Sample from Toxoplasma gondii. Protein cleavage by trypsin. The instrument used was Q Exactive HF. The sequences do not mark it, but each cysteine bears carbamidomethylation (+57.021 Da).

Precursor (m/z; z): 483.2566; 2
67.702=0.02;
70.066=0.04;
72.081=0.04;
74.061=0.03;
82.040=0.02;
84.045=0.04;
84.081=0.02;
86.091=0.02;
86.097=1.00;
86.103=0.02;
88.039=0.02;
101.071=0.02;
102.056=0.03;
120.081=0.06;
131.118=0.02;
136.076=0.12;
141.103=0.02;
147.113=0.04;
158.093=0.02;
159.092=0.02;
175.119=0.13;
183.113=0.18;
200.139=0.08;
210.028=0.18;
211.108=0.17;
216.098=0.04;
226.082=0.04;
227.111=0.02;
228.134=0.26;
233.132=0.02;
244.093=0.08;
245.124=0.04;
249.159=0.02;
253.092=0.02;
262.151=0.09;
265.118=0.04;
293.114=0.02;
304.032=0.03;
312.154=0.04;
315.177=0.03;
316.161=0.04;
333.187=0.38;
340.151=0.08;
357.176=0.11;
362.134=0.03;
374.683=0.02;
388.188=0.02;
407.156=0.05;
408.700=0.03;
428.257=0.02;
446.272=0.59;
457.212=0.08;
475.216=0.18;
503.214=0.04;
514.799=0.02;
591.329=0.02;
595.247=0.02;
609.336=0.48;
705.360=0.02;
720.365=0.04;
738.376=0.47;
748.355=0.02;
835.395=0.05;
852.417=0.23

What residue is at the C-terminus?
Arginine, symbol R.

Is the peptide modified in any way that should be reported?
No modification to report.

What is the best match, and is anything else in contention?
LNEYLASR
Match probability: 99%

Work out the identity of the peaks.
86.097 -> Imm-L/I | 446.272 -> y4 | 609.336 -> y5 | 738.376 -> y6 | 333.187 -> y3 | 228.134 -> b2 | 852.417 -> y7 | 211.108 -> b2-NH3 | 175.119 -> y1 | 136.076 -> Imm-Y | 357.176 -> b3 | 262.151 -> y2 | 200.139 -> a2 | 340.151 -> b3-NH3 | 244.093 -> int(NE) | 835.395 -> y7-NH3 | 407.156 -> int(NEY) | 720.365 -> y6-H2O | 245.124 -> y2-NH3 | 216.098 -> int(NE-CO) | 265.118 -> int(EY-CO) | 226.082 -> int(NE-H2O) | 84.045 -> Imm-E-H2O | 316.161 -> y3-NH3 | 503.214 -> b4-NH3 | 102.056 -> Imm-E | 315.177 -> y3-H2O | 158.093 -> y1-NH3 | 591.329 -> y5-H2O | 293.114 -> int(EY) | 428.257 -> y4-H2O

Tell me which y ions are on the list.
y1, y2, y3, y4, y5, y6 and y7.

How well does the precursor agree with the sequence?
+0.9 ppm, based on a calculated m/z of 483.2562.

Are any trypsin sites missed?
Count: 0.